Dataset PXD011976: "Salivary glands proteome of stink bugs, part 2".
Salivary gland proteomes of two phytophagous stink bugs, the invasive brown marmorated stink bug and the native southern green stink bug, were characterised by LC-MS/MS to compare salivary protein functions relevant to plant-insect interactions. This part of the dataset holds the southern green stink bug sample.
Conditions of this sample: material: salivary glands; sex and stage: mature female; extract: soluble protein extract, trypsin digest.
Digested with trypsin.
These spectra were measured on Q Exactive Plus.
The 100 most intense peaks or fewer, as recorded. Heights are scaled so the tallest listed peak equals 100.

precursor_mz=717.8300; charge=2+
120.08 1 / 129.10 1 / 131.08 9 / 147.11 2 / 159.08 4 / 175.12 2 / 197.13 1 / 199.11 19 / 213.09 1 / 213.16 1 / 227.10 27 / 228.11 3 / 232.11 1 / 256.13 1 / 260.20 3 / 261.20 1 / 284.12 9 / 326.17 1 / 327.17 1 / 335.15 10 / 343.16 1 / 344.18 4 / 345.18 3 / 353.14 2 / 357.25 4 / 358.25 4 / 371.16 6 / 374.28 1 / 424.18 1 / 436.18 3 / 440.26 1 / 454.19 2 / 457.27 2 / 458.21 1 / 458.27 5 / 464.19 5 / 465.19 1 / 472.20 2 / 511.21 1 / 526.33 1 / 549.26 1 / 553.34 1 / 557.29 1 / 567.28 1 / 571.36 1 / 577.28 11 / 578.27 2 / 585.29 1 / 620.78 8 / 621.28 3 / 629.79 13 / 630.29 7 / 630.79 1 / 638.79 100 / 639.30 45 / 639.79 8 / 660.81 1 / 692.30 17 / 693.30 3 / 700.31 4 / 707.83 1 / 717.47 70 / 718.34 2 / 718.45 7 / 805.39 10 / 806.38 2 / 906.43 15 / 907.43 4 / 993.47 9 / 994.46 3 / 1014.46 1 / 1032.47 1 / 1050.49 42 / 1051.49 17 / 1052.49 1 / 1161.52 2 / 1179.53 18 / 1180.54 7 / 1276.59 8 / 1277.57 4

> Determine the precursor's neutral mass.
In daltons, 1433.645, from (m/z − 1.00728) × 2.

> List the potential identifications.
SAPEGSTIDLEC[+57.0215]R
Confidence in the match: 0.99

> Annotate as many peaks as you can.
131.08 a2, 159.08 b2, 175.12 y1, 199.11 internal PE-CO, 227.10 internal PE, 228.11 internal PE M+1, 256.13 b3, 284.12 internal PEG, 335.15 y2, 371.16 internal PEGS, 424.18 b5-H2O, 464.19 y3, 465.19 y3 M+1, 511.21 b6-H2O, 577.28 y4, 578.27 y4 M+1, 585.29 internal PEGSTI, 629.79 y11-H2O²⁺, 630.29 y11-H2O²⁺ M+1, 630.79 y11-H2O²⁺ M+2, 638.79 y11²⁺, 639.30 y11²⁺ M+1, 639.79 y11²⁺ M+2, 692.30 y5, 693.30 y5 M+1, 805.39 y6, 906.43 y7, 907.43 y7 M+1, 993.47 y8, 1032.47 y9-H2O, 1050.49 y9, 1051.49 y9 M+1, 1052.49 y9 M+2, 1161.52 y10-H2O, 1179.53 y10, 1180.54 y10 M+1, 1276.59 y11

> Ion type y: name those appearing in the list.
y1, y2, y3, y4, y5, y6, y7, y8, y9, y10 and y11.

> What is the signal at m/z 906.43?
Ion: y7. m/z: 906.43. Corresponds to the last 7 residues (TIDLECR), charge 1+.

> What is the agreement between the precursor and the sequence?
m/z (calc) = 717.8301; error = -0.1 ppm.

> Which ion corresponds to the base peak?
It is y11²⁺ at m/z 638.79: the last 11 residues (PEGSTIDLECR), charge 2+.